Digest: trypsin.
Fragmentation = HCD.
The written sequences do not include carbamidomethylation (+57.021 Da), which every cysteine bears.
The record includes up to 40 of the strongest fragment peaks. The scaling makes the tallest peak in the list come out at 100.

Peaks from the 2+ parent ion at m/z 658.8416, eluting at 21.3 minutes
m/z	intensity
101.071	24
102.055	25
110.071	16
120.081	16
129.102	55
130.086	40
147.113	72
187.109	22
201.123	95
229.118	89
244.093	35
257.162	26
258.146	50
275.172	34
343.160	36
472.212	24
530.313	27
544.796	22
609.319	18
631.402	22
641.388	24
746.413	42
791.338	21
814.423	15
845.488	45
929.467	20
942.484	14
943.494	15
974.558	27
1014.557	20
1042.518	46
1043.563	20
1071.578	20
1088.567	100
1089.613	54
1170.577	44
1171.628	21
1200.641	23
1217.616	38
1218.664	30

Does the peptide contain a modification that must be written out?
No reportable modification.

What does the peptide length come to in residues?
11 residues in total.

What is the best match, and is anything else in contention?
VENEVDRSIQK
Probability: 0.99
Alternative assignments: none close

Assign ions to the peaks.
1088.567 y9, 201.123 a2, 229.118 b2, 147.113 y1, 129.102 y1-H2O, 258.146 y2-NH3, 1042.518 b9, 845.488 y7, 1170.577 b10, 746.413 y6, 130.086 y1-NH3, 1217.616 y10, 343.160 b3, 244.093 EN internal, 275.172 y2, 257.162 y2-H2O, 102.055 immonium E, 101.071 immonium Q, 472.212 b4, 544.796 y9²⁺, 609.319 y10²⁺

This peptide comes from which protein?
Tetraspanin-3 (TSPAN3, O60637), residues 111 to 121.

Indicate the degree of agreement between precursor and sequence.
Calc. m/z 658.8439, error -3.4 ppm.